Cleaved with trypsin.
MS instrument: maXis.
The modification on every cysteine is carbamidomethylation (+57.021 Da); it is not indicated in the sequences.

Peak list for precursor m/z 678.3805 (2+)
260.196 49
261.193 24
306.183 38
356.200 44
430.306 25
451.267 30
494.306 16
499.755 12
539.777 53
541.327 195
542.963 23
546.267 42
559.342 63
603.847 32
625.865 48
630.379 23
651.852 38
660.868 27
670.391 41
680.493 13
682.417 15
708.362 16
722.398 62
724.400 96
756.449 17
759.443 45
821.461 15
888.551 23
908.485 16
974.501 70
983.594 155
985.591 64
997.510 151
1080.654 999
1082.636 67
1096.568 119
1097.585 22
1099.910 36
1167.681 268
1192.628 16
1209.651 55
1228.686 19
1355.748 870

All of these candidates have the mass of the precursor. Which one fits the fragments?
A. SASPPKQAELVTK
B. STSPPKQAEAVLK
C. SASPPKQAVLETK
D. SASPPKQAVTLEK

Answer: B, STSPPKQAEAVLK. b and y ions that find a matching peak: 1 for A, 10 for B, 1 for C and 1 for D.

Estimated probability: 99%
Ions assigned: 260.196 is y2; 430.306 is y4; 451.267 is int(PPKQ); 539.777 is b11-H2O^2; 541.327 is y5-H2O; 559.342 is y5; 625.865 is y12-H2O^2; 630.379 is y6; 708.362 is b7-H2O; 983.594 is y9; 997.510 is b10; 1080.654 is y10; 1096.568 is b11; 1167.681 is y11; 1192.628 is b12-NH3; 1209.651 is b12